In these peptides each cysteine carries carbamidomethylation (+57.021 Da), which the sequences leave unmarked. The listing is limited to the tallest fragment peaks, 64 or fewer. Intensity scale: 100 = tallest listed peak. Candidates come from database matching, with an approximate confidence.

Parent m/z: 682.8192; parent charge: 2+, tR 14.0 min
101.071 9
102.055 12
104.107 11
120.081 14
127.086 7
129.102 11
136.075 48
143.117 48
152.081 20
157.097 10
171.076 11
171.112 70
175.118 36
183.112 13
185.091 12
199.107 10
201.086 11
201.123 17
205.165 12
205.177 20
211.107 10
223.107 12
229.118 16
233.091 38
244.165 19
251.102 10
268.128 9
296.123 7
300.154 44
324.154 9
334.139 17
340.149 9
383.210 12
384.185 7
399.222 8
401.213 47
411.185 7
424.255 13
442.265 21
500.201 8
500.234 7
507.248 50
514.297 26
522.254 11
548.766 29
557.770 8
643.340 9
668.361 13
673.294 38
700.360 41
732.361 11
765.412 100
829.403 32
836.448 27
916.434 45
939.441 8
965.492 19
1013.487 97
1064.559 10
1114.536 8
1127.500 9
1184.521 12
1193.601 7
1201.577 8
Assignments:
102.06 → immonium E
136.08 → immonium Y
157.10 → internal-PS-CO
175.12 → y1
185.09 → internal-PS
199.11 → internal-TP
223.11 → a2
233.09 → b2-H2O
251.10 → b2
324.15 → a3
334.14 → b3-H2O
384.19 → y3-NH3
401.21 → y3
500.20 → internal-PSEGE
507.25 → y9++
514.30 → y4
548.77 → y10-H2O++
557.77 → y10++
643.34 → y5
700.36 → y6
829.40 → y7
916.43 → y8
1013.49 → y9
1114.54 → y10
1201.58 → y11
Proposed peptides:
  YSTPSEGEIPER (confidence 0.99)
Mods: none; Mass error: -1.3 ppm; Explained intensity: 47%; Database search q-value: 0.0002; From protein: Isoform 3 of Titin (Ttn, A2ASS6-3); Protein positions: 4921-4932; Observed mass: 1363.624 Da; Order not fixed by the main ion series: P10-E11
Probably co-isolated: AVEVEAPPEPTPK/2 at m/z 682.36, with b2 171.11, y2 244.17, b3 300.15, b4 399.22, y4 442.27, y6 668.36, y7 765.41, y8 836.45, y9 965.49, y10 1064.56, y11 1193.60

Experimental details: Material from Mus musculus was analysed. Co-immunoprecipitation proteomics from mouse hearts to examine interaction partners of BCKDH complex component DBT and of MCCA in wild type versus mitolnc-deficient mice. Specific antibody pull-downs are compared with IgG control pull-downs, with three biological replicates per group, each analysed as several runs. Sample details: genotype: wild type; treatment: anti-MCCA antibody pull-down. Proteins were digested with trypsin. The spectra come from Q Exactive, and fragmentation was by HCD.